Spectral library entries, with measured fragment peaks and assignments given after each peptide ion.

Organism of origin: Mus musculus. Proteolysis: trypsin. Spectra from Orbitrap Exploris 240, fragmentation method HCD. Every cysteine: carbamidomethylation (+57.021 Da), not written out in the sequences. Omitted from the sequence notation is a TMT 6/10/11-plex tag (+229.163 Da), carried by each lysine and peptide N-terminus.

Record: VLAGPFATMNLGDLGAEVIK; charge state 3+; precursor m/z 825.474
110.071 100
120.081 75 Imm-F
136.076 11
159.091 17
175.119 12
200.139 10 internal NL-CO
228.134 9 internal NL
229.118 7 internal DL
230.170 62 tag ion
246.090 10 internal MN
258.108 7 internal GAE
286.140 11 internal LGD
288.203 7
301.243 6 a1
329.238 18 b1
334.220 24
343.254 10
347.138 6 internal TMN
348.202 6
376.275 92 y1
393.757 15
407.754 21
442.321 15 b2
443.273 27
473.328 19
477.323 7
484.791 29
489.359 77 y2
493.796 21
512.313 11
513.359 34 b3
570.380 69 b4
588.427 41 y3
591.280 7
591.781 8
620.395 12
626.443 11
640.385 6
666.407 18
672.880 21
717.469 32 y4
769.936 7
770.496 26 y5-H2O
786.505 11 a6
788.506 20 y5
814.501 52 b6
834.411 8
845.529 62 y6
857.543 8 a7
885.539 45 b7
889.571 12
917.564 36
958.611 14 y7
965.452 10
968.577 27 b8-H2O
986.586 35 b8
1062.506 56
1064.633 26
1117.624 11 b9
1130.661 21 y9
1231.670 16 b10
1275.775 9
1409.700 7
1410.712 7
Posterior probability: 99%

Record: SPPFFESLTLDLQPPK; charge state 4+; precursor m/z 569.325
110.071 5
120.081 100 Imm-F
136.076 3
163.112 4
173.128 5 internal SL-CO
187.144 9 internal LT-CO
193.633 20
197.128 3 internal LT-H2O
199.071 3
201.123 9 internal SL
207.631 3
215.139 8 internal LT
229.118 8 internal LD
230.170 17 tag ion
237.167 14 y2 2+
256.157 6
277.118 6 internal FE
284.160 7 internal SLT-H2O
285.694 37 y3 2+
302.171 4 internal SLT
317.202 13 b1
330.166 14 internal ESL
346.139 5
375.272 4
376.275 55 y1
377.239 3
384.245 5
395.193 6
403.226 8
414.255 9 b2
456.338 3
467.746 7
472.325 9
473.328 82 y2
473.357 3
476.306 5
483.314 3 a3
502.258 6
511.263 4
512.269 5
530.280 3
544.801 3
545.329 4
552.370 3 y3-H2O
563.338 11
618.330 4
630.380 13 a4
651.867 4
658.375 67 b4
676.422 5
681.412 10 y4-NH3
763.453 3
777.449 4 a5
791.382 4
805.444 19 b5
860.471 3
877.478 9
878.481 52
934.486 14 b6
990.565 3
991.567 11
1003.507 13 b7-H2O
1021.518 8 b7
1134.602 3 b8
Posterior probability: 99%

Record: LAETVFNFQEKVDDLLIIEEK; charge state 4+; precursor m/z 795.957
110.071 41
120.081 100 Imm-F
136.076 23
145.308 10
159.092 28
159.133 11
165.939 11
168.796 11
175.119 13
199.181 15
227.596 23
230.169 53 tag ion
243.133 9 internal IE
248.181 20
257.426 9
258.278 11
260.465 11
295.463 11
295.631 11
343.255 17 b1
344.150 10
372.227 10
376.275 63 y1
391.760 10
496.971 10
505.317 35 y2
543.335 15 b3
634.360 67 y3
644.380 26 b4
672.429 12
743.452 57 b5
747.445 40 y4
754.085 11
779.859 11
816.227 12
816.433 15
860.531 25 y5
867.452 12
890.519 12 b6
991.043 13
1004.562 21 b7
1048.061 72 b14 2+
1098.619 14
1104.600 39 b15 2+
1147.641 13
1161.148 31 b16 2+
1666.286 14
3009.792 13
3055.574 15
Posterior probability: 99%

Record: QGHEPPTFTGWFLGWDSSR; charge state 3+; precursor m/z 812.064
110.071 63 Imm-H
120.081 100 Imm-F
133.043 11
136.076 76
159.091 28 Imm-W
173.149 8
175.119 26 y1
181.097 12
183.149 13
198.087 9
199.107 9
211.144 8
230.170 87 tag ion
248.180 20
262.661 19
268.166 8
276.658 12 b3 2+
278.150 9
288.203 15
341.179 17 b4 2+
343.255 10
349.182 22 y3
358.229 9 b1
376.275 53
389.706 40 b5 2+
393.235 11
415.251 14 b2
438.166 12
447.313 53
473.328 14
479.750 14 b7-H2O 2+
488.756 9 b7 2+
509.203 18
523.345 11
524.313 14 a3
552.309 34 b3
560.397 50
579.315 9
638.806 9
653.358 16 a4
673.480 10
681.351 70 b4
707.310 31 y6
708.356 39
739.455 8
759.381 8
773.441 10
801.380 9
820.391 19 y7
821.442 60
845.420 13
892.923 20
914.441 9
932.449 18
934.521 44
967.461 18 y8
1079.521 11
1097.590 14
1210.561 20 y10
1226.630 12
1276.602 8
1311.613 13 y11
1341.655 18
1469.864 8
Posterior probability: 99%

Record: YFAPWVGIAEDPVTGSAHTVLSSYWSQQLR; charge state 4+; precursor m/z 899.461
110.071 14 Imm-H
120.081 12 Imm-F
136.075 11 Imm-Y
143.118 11 internal GI-CO
159.091 14 Imm-W
163.112 4
169.133 12 internal PV-CO
171.112 7 internal GI
175.119 12 y1
187.144 4
197.128 9 internal PV
201.087 8 internal AE
230.169 10 tag ion
242.150 5 internal QL
256.144 4 internal PW-CO
284.139 14 internal PW
316.113 7 internal AED
354.699 10
376.276 5
393.233 9 b1
433.741 6
445.732 4
447.738 12
473.328 4
497.273 7
512.309 4 a2
525.783 10
527.265 5
540.301 23 b2
555.776 19
583.344 6 a3
611.338 100 b3
631.351 14 y5
650.324 5
708.389 10 b4
751.373 4
777.365 5
817.429 13 y6
850.440 4
864.480 7
866.473 17 a5
890.459 10
894.469 69 b5
960.981 6 y17 2+
963.527 6
965.540 4 a6
980.495 8 y7
993.537 16 b6
1050.035 5 y19-H2O 2+
1050.557 60 b7
1059.040 23 y19 2+
1067.526 14 y8
1110.543 14
1154.558 26 y9
1216.596 4 y22 2+
1223.627 8
1267.640 31 y10
1302.147 5
1366.710 18 y11
1467.757 24 y12
1604.815 13 y13
1675.849 5 y14
1819.900 5 y16
1920.958 4 y17
Posterior probability: 99%